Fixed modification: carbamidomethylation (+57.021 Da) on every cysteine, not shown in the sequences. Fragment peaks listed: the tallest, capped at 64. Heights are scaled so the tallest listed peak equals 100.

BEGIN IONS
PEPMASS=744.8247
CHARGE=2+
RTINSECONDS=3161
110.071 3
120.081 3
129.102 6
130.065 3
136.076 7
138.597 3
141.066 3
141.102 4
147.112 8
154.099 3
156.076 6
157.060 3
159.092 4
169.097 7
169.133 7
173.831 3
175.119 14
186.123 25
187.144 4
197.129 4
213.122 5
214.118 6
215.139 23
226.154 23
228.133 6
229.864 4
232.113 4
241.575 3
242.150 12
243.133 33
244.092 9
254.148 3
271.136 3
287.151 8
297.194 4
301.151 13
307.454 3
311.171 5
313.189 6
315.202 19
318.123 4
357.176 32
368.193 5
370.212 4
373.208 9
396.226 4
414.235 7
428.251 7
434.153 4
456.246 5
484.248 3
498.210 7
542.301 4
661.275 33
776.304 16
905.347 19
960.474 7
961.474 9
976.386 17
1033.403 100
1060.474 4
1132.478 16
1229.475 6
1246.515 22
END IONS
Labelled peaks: 175.119 = y1 +R, 498.210 = y3 +YC, 661.275 = y4 +Y, 776.304 = y5 +D, 905.347 = y6 +E, 976.386 = y7 +A, 1033.403 = y8 +G, 1132.478 = y9 +V, 1246.515 = y10 +N, 243.133 = b2 +LE, 357.176 = b3 +N, 456.246 = b4 +V, 318.123 = y2-NH3, 215.139 = a2, 428.251 = a4, 186.123 = int NV-CO, 214.118 = int NV, 228.133 = int VGA, 244.092 = int EN, 136.076 = Y immonium
Possible peptides: {"LENVGAEDYYCR": 0.99}
Mass error: -0.2 ppm | Explained intensity: 61% | Cleavages seen: 9 of 11 | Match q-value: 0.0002 | Measured neutral mass: 1487.635 Da | Order not shown by the fragments: L1-E2, Y10-C11

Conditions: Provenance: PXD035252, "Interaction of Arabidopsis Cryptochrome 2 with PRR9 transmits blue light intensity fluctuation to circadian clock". Sample source (organism): Arabidopsis thaliana. Sample conditions: genotype: PRR9:PRR9-GFP transgenic; material: seedlings; treatment: blue light 40 µmol m-2 s-1; time: 5 h blue light from ZT0 (ZT5); medium: MS medium with 3% sucrose; extract: GFP-Trap immunoprecipitation of PRR9-GFP, on-bead trypsin digest. Digestion protease: trypsin. Acquisition: HCD on Orbitrap Fusion Lumos.